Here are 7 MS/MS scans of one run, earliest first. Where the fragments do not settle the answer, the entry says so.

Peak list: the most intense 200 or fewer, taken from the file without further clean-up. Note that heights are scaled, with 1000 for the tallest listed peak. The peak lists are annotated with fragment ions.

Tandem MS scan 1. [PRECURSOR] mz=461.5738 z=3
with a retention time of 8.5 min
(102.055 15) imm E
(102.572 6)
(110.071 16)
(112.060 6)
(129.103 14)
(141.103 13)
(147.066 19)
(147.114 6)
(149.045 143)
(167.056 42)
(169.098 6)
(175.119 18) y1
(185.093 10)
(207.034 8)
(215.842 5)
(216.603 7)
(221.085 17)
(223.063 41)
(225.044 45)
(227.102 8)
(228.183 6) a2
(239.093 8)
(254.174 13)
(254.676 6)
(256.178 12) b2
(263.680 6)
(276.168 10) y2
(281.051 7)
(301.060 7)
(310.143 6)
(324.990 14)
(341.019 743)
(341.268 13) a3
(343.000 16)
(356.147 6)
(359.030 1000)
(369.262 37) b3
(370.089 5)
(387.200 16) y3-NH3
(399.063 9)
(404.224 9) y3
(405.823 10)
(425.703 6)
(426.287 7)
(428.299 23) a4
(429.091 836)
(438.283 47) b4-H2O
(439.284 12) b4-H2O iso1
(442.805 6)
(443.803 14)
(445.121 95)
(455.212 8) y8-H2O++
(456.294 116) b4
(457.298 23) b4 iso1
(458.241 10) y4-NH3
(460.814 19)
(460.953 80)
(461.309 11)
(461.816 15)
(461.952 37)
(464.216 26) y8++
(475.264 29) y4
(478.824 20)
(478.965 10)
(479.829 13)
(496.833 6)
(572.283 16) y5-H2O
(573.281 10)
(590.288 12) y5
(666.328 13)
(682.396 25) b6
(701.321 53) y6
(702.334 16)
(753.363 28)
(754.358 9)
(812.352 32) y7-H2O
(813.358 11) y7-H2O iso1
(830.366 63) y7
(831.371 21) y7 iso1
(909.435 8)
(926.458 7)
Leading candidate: RVISPEE[-18.0106]DAQTR
Posterior probability: 30%
Alternative assignments: RVISPEED[-18.0106]AQTR [5%]; another sequence or form [65%]
Measured neutral mass: 1381.700 Da

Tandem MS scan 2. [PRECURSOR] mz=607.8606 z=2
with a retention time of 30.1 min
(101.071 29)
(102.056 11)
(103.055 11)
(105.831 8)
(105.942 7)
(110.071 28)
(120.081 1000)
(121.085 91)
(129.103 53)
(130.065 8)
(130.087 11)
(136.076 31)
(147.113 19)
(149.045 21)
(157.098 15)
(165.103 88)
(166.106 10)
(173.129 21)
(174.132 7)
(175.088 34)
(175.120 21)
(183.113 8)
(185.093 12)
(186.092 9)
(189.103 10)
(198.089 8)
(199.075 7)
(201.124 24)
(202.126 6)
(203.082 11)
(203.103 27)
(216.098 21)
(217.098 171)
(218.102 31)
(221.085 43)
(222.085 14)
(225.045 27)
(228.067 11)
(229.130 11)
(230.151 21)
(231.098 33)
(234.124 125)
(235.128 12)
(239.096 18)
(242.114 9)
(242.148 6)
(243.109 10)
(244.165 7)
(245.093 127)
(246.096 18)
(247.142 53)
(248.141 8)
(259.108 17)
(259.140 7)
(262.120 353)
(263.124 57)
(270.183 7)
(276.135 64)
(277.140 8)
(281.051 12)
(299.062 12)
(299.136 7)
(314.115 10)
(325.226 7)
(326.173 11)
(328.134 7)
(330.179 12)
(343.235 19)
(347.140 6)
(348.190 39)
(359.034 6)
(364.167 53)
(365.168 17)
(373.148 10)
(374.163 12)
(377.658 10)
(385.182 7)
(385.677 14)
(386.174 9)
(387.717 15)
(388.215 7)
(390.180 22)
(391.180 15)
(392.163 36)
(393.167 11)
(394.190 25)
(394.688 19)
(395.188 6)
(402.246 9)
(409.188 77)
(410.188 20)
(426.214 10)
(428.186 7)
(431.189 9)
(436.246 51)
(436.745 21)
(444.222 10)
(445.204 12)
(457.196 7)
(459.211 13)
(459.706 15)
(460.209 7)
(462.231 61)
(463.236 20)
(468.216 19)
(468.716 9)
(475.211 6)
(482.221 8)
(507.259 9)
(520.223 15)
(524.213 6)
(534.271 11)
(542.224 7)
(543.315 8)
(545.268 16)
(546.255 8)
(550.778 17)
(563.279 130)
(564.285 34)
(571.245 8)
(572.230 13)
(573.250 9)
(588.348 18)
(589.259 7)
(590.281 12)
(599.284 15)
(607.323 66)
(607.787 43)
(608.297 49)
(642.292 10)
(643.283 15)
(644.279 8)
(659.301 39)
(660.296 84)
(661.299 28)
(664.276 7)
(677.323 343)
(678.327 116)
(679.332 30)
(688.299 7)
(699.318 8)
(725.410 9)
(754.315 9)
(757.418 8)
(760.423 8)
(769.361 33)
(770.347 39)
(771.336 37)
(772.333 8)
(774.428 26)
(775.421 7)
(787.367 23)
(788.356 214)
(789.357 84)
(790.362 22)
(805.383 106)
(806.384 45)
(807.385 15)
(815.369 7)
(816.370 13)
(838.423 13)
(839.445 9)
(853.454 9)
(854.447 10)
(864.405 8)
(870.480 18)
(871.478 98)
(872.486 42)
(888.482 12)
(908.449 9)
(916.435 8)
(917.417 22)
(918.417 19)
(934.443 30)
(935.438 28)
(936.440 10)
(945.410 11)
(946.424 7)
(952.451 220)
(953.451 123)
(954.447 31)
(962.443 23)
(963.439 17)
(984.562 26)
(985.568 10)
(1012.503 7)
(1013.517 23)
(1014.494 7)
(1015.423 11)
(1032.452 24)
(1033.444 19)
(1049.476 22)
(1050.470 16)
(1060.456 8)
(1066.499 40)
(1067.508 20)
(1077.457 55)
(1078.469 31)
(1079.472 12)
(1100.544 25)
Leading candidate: no reliable match
Measured neutral mass: 1213.707 Da

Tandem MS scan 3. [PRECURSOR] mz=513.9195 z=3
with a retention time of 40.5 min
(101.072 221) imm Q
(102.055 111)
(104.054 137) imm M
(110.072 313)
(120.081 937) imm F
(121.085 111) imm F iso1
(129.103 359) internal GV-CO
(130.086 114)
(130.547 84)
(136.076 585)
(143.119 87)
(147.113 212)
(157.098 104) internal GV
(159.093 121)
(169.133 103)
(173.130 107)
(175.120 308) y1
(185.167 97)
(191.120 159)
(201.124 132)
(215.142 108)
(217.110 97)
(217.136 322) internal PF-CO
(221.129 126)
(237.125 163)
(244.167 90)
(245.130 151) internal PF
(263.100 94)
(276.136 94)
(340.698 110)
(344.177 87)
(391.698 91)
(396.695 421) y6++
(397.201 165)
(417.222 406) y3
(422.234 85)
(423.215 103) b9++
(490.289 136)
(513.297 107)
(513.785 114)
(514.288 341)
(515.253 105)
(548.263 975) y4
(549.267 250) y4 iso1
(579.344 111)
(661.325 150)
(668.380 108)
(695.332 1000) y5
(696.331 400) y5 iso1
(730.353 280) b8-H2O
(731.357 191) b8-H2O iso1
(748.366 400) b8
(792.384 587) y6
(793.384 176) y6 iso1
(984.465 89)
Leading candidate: KGGVFN[+0.9840]GSPFMNQR
Posterior probability: 80%
Alternative assignments: another sequence or form [20%]
Measured neutral mass: 1538.737 Da

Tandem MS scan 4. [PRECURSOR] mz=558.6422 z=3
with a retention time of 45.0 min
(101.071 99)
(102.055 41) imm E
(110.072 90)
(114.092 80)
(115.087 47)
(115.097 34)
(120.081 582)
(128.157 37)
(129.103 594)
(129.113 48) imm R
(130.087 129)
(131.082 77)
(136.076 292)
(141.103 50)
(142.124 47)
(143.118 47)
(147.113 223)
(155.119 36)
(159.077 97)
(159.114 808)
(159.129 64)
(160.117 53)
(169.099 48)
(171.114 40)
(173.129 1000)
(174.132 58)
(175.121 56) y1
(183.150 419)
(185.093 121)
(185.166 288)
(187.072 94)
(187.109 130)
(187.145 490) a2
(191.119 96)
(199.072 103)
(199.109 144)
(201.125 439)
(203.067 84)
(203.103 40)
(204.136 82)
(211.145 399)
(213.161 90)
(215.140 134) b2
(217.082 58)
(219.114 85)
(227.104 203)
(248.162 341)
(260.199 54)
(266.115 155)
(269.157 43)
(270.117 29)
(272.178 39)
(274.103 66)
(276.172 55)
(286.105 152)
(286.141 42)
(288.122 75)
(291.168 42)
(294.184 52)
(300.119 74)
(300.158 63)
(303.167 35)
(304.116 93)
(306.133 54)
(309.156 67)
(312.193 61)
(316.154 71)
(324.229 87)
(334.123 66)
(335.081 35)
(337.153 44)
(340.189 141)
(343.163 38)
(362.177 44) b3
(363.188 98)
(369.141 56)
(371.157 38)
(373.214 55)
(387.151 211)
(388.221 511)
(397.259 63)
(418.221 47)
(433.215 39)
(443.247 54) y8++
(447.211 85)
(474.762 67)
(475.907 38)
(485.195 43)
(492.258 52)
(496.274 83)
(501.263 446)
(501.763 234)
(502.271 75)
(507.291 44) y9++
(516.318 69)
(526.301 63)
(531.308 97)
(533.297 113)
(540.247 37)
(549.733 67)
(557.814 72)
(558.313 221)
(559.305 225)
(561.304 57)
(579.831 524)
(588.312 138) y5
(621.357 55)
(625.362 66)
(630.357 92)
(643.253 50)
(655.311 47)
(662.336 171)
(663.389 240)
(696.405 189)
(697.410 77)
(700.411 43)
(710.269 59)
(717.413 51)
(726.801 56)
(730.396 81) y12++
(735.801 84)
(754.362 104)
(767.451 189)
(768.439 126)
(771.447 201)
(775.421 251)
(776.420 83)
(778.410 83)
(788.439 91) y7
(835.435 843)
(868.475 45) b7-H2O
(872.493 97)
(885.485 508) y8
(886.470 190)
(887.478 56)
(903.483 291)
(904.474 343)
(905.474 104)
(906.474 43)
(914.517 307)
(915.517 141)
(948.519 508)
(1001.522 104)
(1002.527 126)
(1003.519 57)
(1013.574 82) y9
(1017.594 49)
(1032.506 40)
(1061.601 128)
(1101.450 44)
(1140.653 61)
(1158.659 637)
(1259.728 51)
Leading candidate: TIM[+15.9949]WLKPTVNEVAR
Posterior probability: 55%
Alternative assignments: another sequence or form [45%]
Measured neutral mass: 1672.905 Da

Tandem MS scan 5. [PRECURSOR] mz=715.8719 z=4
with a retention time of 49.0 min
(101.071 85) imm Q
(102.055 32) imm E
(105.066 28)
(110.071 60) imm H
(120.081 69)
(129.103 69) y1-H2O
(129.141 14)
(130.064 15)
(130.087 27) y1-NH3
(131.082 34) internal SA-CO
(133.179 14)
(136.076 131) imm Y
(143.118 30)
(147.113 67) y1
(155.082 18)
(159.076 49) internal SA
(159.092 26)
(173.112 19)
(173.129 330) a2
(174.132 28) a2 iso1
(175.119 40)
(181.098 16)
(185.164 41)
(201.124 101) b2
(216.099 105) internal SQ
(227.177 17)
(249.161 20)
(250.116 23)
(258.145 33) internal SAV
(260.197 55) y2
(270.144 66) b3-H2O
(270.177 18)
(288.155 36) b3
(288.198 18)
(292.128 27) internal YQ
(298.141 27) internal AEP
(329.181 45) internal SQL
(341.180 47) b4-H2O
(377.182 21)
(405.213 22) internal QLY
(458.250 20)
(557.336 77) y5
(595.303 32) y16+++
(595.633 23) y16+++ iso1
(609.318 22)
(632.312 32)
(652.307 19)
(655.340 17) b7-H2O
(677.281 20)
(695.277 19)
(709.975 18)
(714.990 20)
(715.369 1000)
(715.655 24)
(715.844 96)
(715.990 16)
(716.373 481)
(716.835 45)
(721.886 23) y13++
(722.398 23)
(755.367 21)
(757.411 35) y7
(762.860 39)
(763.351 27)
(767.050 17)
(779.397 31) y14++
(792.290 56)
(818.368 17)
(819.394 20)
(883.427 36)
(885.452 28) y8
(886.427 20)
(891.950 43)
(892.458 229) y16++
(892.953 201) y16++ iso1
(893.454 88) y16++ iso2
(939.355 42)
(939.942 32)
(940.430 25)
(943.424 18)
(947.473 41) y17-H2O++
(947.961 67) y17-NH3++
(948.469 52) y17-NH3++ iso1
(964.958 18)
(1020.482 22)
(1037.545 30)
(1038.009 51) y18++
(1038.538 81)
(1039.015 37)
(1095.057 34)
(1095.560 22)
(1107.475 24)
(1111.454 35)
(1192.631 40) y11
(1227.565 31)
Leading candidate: SLSAVSQLYQPEN[+0.9840]HLGLHQAEPAEIK
Posterior probability: 85%
Alternative assignments: another sequence or form [15%]
Molecular formula: C126H198N34O42 | Error: +6.4 ppm | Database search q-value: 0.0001 | Measured neutral mass: 2859.458 Da | Order taken from the database: S1-L2, A4-L8, Y9-Q10, P11-E12, H14-L15, G16-H18, A20-E21, P22-E24

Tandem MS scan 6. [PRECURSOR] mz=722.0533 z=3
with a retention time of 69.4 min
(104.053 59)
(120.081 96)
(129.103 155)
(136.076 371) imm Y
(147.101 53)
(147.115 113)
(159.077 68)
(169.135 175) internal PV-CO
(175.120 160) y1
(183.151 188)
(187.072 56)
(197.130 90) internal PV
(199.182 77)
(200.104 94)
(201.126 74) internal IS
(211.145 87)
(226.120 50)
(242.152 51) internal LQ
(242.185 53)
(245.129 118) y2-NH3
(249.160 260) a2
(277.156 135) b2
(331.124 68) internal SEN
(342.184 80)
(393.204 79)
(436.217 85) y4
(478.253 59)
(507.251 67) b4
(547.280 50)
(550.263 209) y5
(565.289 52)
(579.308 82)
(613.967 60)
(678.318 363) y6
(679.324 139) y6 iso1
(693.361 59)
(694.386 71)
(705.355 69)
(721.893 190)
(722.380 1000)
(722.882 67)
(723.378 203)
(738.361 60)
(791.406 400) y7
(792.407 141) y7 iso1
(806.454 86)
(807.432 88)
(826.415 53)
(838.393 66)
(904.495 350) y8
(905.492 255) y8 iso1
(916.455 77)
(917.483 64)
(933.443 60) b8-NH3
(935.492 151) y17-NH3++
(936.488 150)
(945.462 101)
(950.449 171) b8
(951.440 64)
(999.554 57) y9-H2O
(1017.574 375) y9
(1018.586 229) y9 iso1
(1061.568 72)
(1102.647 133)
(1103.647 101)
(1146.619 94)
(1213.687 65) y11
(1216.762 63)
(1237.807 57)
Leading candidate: YLETISENPVILLQNSSSR via the M+1 peak
Posterior probability: 98%
Molecular formula: C94H155N25O33 | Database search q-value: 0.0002 | Measured neutral mass: 2163.138 Da (M+1 peak) | Order taken from the database: Y1-L2, E3-T4, I5-N8, P9-V10

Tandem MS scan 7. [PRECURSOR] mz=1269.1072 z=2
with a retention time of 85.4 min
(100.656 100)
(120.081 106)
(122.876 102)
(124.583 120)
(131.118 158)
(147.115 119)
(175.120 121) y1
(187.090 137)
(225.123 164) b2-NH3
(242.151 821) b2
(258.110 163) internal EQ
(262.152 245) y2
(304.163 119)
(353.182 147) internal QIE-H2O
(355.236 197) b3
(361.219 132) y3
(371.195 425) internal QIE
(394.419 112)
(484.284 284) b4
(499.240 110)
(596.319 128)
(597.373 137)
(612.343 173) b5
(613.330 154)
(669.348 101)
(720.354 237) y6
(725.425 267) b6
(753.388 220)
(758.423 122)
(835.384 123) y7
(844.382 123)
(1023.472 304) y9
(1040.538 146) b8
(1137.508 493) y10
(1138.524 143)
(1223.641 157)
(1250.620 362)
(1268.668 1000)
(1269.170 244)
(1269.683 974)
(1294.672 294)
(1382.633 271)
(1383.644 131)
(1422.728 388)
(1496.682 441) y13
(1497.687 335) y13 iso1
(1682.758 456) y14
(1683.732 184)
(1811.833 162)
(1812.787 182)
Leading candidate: LQIEQLEWDMLNSTDETEVSR via the M+1 peak
Posterior probability: 99%
Molecular formula: C107H170N28O41S | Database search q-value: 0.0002 | Measured neutral mass: 2536.200 Da (M+1 peak) | Order taken from the database: L1-Q2, D9-L11, S13-T14, E16-E18

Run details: The biological material was derived from Saccharomyces cerevisiae. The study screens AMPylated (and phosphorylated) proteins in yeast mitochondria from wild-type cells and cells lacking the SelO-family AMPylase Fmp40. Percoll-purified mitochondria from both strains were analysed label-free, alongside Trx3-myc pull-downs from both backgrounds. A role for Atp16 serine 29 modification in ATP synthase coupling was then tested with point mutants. Proteins were digested with trypsin. MS/MS fragmentation: HCD.